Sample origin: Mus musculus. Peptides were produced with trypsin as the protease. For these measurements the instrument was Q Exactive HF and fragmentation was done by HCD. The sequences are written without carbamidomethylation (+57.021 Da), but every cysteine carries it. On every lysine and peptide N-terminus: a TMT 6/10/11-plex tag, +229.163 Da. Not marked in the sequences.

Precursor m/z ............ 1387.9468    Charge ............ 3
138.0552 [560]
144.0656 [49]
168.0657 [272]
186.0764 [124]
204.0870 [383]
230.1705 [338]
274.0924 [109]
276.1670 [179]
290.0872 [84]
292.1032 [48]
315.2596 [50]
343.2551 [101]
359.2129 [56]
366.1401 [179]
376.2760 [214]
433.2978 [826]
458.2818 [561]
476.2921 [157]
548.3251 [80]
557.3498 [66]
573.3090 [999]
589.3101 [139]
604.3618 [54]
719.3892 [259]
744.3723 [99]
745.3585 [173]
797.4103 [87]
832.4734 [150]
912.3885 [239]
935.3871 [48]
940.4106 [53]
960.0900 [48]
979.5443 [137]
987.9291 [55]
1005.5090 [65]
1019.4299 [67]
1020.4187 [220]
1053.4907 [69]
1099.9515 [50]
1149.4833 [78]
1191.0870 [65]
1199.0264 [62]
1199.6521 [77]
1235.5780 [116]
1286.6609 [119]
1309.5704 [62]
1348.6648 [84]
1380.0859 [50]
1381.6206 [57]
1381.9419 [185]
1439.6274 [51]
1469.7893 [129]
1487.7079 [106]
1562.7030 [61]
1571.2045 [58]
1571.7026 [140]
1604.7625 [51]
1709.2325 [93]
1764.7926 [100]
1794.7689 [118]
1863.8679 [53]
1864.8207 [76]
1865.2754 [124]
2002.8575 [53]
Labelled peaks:
* 376.2760 = y1
* 433.2978 = y2
* 548.3251 = y3
* 719.3892 = y5
* 832.4734 = y6
* 979.5443 = y7
* 1286.6609 = y10
* 1604.7625 = y13
* 1764.7926 = y14
* 1863.8679 = y15
* 1571.2045 = y25++
* 1794.7689 = y29++
* 343.2551 = b1
* 458.2818 = b2
* 573.3090 = b3
* 745.3585 = b5
* 1020.4187 = b7
* 935.3871 = b13++
* 1099.9515 = b16++
* 1149.4833 = b17++
* 1199.0264 = b18++
* 1562.7030 = y25-NH3++
* 315.2596 = a1
* 1381.9419 = precursor-NH3+++
* 230.1705 = intact tag
* 1571.7026 = y25++ isotope
Assignment: LDN(deam)GDCDQFCREEQNSVVCSCASGYFLGNDGK selected as M+1
Match confidence: 90%
Chemical formula: C165[13C]8H264N46[15N]2O63S4 | Matched intensity: 54% | Bond coverage: 17 of 31 | Protein: Coagulation factor X (F10, O88947) | Residues: 131-162 | Taxon: Mus musculus